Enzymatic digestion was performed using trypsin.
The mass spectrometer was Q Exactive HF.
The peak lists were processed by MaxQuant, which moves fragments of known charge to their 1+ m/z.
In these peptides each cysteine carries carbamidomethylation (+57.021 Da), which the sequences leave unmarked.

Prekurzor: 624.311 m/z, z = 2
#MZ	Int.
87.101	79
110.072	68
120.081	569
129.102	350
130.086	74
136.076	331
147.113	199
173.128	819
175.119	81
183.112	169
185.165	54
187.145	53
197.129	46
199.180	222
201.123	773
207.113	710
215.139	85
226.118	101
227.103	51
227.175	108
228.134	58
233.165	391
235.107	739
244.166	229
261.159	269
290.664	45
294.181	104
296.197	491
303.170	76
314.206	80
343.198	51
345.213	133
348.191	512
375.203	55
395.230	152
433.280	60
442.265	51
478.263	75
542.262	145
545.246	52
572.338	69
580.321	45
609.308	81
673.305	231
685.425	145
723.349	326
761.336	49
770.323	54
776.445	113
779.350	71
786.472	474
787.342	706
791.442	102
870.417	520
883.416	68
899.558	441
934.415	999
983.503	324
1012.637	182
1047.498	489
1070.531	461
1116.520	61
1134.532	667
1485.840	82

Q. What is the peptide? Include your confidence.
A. ISLFNMM[Oxidation]TFK (prob. 98%)

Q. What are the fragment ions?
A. 120.081: imm. F, 129.102: y1-18, 130.086: y1-17, 147.113: y1, 173.128: a2, 183.112: b2-18, 201.123: b2, 233.165: internal-LF-28, 261.159: internal-LF, 294.181: y2, 296.197: b3-18, 314.206: b3, 348.191: internal-SLF, 375.203: internal-LFN, 395.230: y3, 478.263: y4-64, 542.262: y4, 609.308: y5-64, 673.305: y5, 723.349: y6-64, 770.323: y6-17, 787.342: y6, 870.417: y7-64, 934.415: y7, 983.503: y8-64, 1047.498: y8, 1070.531: y9-64, 1116.520: y9-18, 1134.532: y9

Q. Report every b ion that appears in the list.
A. b2 and b3.

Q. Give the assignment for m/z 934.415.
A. Assignment for m/z 934.415: y7, i.e. the last 7 residues (FNMMTFK), charge 1+.

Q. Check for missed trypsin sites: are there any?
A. Missed sites: 0.